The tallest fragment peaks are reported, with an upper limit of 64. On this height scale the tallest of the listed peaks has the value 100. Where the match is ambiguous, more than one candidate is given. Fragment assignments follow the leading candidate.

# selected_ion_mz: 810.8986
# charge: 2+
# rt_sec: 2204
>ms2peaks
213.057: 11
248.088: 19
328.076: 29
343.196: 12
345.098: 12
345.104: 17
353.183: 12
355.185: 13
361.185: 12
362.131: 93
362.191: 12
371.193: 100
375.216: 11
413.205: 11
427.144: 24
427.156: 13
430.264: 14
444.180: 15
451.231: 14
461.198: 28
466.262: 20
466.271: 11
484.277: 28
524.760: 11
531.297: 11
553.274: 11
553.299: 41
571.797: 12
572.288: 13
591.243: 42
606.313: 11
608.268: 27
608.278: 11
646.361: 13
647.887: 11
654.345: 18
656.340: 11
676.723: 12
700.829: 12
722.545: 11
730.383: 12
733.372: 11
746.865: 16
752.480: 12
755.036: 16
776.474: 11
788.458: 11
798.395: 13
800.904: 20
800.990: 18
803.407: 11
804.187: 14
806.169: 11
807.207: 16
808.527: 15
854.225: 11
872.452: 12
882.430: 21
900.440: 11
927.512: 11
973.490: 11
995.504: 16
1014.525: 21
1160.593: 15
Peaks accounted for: b3+ (371.193), y3+ (362.131), y5-NH3+ (591.243), b5-H2O+ (553.299), y4+ (461.198), b4+ (484.277), y5+ (608.268), b9-H2O+ (882.430), b4-H2O+ (466.262), y2+ (248.088), b6-H2O+ (654.345), y3-NH3+ (345.104), b11+ (1160.593), b3-H2O+ (353.183), internal-FVN (361.185), a9+ (872.452), a3+ (343.196), b9+ (900.440)
Match: ELQLSTGNGLFVNND
Reliability: 0.99
Elemental formula: C69H109N19O26
Cleavages seen: 7 of 14
Measured neutral mass: 1619.783 Da

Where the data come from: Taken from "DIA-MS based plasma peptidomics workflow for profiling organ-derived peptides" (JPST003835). Sample source (organism): Mus musculus. The sample: material: pancreas; extract: endogenous peptide extract. Enzyme field: none; sample not digested. What were the spectra measured on? timsTOF HT.